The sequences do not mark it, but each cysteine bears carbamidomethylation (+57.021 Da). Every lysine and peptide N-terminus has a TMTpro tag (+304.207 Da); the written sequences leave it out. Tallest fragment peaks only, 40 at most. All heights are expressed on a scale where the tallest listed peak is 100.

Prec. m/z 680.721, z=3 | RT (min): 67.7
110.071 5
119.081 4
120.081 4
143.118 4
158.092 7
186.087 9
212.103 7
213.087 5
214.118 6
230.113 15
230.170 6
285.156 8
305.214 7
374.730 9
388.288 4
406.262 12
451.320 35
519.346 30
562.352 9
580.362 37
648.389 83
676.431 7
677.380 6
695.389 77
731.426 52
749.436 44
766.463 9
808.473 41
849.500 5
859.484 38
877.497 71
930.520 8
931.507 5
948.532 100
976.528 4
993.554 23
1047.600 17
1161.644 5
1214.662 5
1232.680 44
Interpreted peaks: y1 at 451.320, y2 at 580.362, y3 at 695.389, y4 at 808.473, y6 at 993.554, b1 at 406.262, b2 at 519.346, b3 at 648.389, b4 at 749.436, b5 at 877.497, b6 at 948.532, b7 at 1047.600, b8 at 1161.644, b9 at 1232.680, y2-H2O at 562.352, y3-H2O at 677.380, y6-NH3 at 976.528, b4-H2O at 731.426, b5-H2O at 859.484, b6-H2O at 930.520, b6-NH3 at 931.507, b9-H2O at 1214.662, a5 at 849.500, internal NA-CO at 158.092, internal NA at 186.087, internal TQ-H2O at 212.103, internal VN at 214.118, internal TQ at 230.113, internal AVN at 285.156, intact tag at 305.214
Matches:
1. TIETQAVNALDEK: confident, 99%
Modified residues: only the fixed ones
Molecular formula: C76[13C]14H152N18[15N]4O30
Theoretical neutral mass: 2039.1396 Da
Explained intensity: 93%
Bond coverage: 12 of 12
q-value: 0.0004
Protein match: Leucine zipper transcription factor-like protein 1 (Lztfl1, Q562C6)
Protein positions: 170-182

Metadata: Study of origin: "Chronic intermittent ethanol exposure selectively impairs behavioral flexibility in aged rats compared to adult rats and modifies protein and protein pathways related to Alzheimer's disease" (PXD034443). In terms of species, the sample is from Rattus norvegicus. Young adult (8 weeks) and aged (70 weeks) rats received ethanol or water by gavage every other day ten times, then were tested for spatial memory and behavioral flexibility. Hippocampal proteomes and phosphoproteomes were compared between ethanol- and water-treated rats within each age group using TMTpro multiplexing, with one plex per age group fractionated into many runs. Conditions of this sample: material: hippocampus; time: young adult (8 weeks old at start); tmt mix: ethanol gavage and water gavage rats; fraction: 19. The proteins were cleaved with trypsin. Data were collected on Q Exactive HF.